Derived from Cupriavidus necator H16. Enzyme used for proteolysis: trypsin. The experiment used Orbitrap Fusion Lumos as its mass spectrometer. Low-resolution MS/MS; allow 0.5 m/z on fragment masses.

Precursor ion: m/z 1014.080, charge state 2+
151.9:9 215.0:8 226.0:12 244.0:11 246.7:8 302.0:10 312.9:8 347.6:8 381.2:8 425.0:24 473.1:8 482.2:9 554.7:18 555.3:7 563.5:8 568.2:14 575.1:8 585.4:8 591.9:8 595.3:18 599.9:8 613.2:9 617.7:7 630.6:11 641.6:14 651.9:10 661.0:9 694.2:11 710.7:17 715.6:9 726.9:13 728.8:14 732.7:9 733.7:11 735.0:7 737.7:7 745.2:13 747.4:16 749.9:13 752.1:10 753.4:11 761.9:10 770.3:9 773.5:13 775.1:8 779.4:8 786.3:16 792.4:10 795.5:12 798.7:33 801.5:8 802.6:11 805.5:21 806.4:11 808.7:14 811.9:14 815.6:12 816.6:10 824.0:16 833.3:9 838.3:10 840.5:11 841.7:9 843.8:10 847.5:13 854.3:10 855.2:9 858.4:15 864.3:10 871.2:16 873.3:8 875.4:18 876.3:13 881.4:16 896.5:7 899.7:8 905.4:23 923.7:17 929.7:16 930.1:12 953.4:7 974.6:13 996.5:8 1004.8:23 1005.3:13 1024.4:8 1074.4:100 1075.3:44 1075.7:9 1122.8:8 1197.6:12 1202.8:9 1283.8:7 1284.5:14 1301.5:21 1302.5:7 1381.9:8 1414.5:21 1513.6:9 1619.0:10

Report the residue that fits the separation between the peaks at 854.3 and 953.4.
The residue matching the gap of 99.1 is valine (V), residue mass 99.1.

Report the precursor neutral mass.
With 1.00728 as the proton mass, (m/z − 1.00728) × 2 = 2026.145 Da.

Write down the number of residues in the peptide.
Number of residues: 19.

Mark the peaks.
425.0: y3 +YSR
805.5: y7
1074.4: y10 +PTA
1301.5: y12 +QV
1414.5: y13 +I
1513.6: y14 +V
613.2: b6
854.3: b8 +IQ
953.4: b9 +V
244.0: y2-H2O
858.4: y8-H2O
1284.5: y12-NH3
381.2: b4-H2O
585.4: a6
595.3: y5 or b6-H2O
1004.8: precursor-H2O 2+
806.4: y7 isotope
1075.3: y10 isotope

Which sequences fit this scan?
LALTDVIQVPTAPIGIYSR
Estimated confidence: 99%

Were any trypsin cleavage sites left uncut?
None were missed.

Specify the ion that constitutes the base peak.
The signal at m/z 1074.4 is annotated y10: the last 10 residues (PTAPIGIYSR), charge 1+.

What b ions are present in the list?
b6, b8 and b9.